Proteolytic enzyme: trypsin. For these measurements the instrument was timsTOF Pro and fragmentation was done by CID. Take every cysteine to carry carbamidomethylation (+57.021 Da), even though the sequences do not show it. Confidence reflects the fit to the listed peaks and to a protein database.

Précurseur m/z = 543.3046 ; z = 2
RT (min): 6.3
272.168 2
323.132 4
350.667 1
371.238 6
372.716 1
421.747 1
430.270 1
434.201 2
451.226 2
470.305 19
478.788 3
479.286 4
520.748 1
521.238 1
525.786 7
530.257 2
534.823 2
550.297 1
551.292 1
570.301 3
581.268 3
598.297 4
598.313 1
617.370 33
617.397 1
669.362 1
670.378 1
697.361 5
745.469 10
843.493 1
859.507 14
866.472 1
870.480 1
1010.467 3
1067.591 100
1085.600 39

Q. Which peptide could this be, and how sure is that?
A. EPNKFVVPR
Estimated confidence: 99%

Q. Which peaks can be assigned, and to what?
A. 1085.600 -> precursor+, 617.370 -> y5+, 470.305 -> y4+, 859.507 -> y7+, 745.469 -> y6+, 371.238 -> y3+, 697.361 -> b6-H2O+, 323.132 -> b3-H2O+, 598.297 -> b5-H2O+, 479.286 -> y8++ M+1, 478.788 -> y8++, 272.168 -> y2+, 451.226 -> b4-H2O+, 421.747 -> y7-NH3++

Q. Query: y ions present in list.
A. y2, y3, y4, y5, y6, y7 and y8.

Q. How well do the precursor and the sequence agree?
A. The computed m/z is 543.3087; the error is therefore -7.6 ppm.